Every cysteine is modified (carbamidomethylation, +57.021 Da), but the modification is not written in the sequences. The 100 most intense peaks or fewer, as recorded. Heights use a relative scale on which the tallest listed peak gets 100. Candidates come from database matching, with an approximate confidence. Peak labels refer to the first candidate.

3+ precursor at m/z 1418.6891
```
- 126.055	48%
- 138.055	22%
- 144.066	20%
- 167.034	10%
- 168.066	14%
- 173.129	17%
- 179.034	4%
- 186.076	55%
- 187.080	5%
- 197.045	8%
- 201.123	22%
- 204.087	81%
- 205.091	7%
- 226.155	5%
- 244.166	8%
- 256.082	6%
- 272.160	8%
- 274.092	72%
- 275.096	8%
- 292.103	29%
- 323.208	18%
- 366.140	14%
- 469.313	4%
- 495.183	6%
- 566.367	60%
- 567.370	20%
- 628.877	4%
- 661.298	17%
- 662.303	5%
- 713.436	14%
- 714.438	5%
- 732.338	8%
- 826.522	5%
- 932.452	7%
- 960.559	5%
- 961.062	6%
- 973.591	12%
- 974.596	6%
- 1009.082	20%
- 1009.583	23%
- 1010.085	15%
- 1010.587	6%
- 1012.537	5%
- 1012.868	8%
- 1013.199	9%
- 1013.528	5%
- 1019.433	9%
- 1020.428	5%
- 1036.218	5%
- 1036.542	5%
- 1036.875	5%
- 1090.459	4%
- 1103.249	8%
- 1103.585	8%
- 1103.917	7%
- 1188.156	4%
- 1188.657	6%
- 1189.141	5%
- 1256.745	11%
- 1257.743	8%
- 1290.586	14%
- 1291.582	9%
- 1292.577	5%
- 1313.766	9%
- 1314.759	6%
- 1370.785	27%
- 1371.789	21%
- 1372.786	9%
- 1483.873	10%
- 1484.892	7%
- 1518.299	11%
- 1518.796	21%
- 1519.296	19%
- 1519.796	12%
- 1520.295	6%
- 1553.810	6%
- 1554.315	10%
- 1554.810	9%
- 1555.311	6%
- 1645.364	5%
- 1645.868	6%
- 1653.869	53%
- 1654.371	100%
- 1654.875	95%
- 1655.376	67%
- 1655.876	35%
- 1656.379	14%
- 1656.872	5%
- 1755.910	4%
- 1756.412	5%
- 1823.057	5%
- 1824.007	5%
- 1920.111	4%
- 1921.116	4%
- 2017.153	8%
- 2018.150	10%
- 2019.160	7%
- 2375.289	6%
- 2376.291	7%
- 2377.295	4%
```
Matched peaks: 138.055 -> HexNAc fragment; 144.066 -> HexNAc fragment; 168.066 -> HexNAc-2H2O; 173.129 -> a2; 186.076 -> HexNAc-H2O; 187.080 -> HexNAc-H2O isotope; 201.123 -> b2; 204.087 -> HexNAc; 205.091 -> HexNAc isotope; 226.155 -> y2-H2O; 244.166 -> y2; 272.160 -> b3; 274.092 -> NeuAc-H2O; 275.096 -> NeuAc-H2O isotope; 292.103 -> NeuAc; 323.208 -> internal-PPK; 366.140 -> HexHexNAc; 469.313 -> y4; 566.367 -> y5; 567.370 -> y5 isotope; 628.877 -> y11++; 661.298 -> internal-PSTCSK; 662.303 -> internal-PSTCSK isotope; 713.436 -> y6; 714.438 -> y6 isotope; 826.522 -> y7; 932.452 -> b9; 960.559 -> y18++; 961.062 -> y18++ isotope; 973.591 -> y8; 974.596 -> y8 isotope; 1009.082 -> y19++; 1009.583 -> y19++ isotope; 1010.085 -> y19++ 2nd isotope; 1010.587 -> y19++ 3rd isotope; 1012.537 -> y28+++; 1012.868 -> y28+++ isotope; 1013.199 -> y28+++ 2nd isotope; 1013.528 -> y28+++ 3rd isotope; 1036.218 -> y29+++; 1188.156 -> y22++; 1188.657 -> y22++ isotope; 1256.745 -> y11; 1257.743 -> y11 isotope; 1290.586 -> b12; 1291.582 -> b12 isotope; 1292.577 -> b12 2nd isotope; 1313.766 -> y12; 1314.759 -> y12 isotope; 1370.785 -> y13; 1371.789 -> y13 isotope; 1372.786 -> y13 2nd isotope; 1483.873 -> y14; 1518.299 -> y28++; 1518.796 -> y28++ isotope; 1519.296 -> y28++ 2nd isotope; 1519.796 -> y28++ 3rd isotope; 1553.810 -> y29++; 1554.315 -> y29++ isotope; 1554.810 -> y29++ 2nd isotope; 1555.311 -> y29++ 3rd isotope; 1653.869 -> Y0++; 1654.371 -> Y0++ isotope; 1654.875 -> Y0++ 2nd isotope; 1655.376 -> Y0++ 3rd isotope; 1823.057 -> y17; 1920.111 -> y18; 1921.116 -> y18 isotope; 2017.153 -> y19; 2018.150 -> y19 isotope; 2019.160 -> y19 2nd isotope; 2375.289 -> y22; 2376.291 -> y22 isotope; 2377.295 -> y22 2nd isotope
Leading candidate: TVAPSTCSKPTCPPPELLGGPSVFIFPPKPK and O-linked sugar of composition HexNAc1Hex1NeuAc2 (+947.323 Da), position not fixed by the fragments
Confidence: probable, 90%

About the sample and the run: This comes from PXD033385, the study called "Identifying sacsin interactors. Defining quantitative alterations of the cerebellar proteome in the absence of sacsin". The study's record names Homo sapiens and Mus musculus. Sample conditions: strain: SH-SY5Y; material: SH-SY5Y cells differentiated into neurons; genotype: SACS knockout; treatment: anti-sacsin immunoprecipitation; extract: sacsin immunoprecipitation eluate; method: Q Exactive HF. Digestion enzyme: trypsin. Fragmentation: HCD.